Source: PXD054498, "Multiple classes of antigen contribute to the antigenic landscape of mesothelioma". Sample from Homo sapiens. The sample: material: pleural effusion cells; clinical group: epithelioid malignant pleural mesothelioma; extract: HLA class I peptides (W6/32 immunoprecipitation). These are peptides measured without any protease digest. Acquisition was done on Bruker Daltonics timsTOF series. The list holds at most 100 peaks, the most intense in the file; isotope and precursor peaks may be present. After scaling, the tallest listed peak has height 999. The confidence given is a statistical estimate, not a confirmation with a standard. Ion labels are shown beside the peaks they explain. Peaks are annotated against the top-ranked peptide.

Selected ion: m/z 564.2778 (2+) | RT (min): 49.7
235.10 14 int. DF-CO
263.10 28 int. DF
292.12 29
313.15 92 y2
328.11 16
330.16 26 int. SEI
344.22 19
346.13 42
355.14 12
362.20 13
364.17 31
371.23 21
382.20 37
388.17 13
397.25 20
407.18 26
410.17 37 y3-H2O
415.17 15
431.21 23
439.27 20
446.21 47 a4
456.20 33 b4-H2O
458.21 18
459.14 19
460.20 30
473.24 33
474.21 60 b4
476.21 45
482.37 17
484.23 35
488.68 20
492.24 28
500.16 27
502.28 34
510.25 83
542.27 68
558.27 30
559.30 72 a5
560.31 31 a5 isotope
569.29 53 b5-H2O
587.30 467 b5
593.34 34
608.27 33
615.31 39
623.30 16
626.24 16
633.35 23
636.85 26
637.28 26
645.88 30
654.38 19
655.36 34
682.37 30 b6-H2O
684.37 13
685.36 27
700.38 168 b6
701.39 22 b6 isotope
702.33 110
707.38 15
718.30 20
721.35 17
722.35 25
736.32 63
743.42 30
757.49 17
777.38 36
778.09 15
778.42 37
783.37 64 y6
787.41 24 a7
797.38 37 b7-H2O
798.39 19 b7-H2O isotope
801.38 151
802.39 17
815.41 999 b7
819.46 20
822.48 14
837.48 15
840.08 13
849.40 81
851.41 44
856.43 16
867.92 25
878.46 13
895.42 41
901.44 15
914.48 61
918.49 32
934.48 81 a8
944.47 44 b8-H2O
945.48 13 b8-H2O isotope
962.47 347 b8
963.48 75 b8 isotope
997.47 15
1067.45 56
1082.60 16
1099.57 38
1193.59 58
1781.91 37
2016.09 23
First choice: KESEIIDFF
Probability correct: 99%
Mass error: -12.0 ppm | Intensity explained: 55% | Bonds covered: 6 of 8 | Stretches of unproven order: K1-S3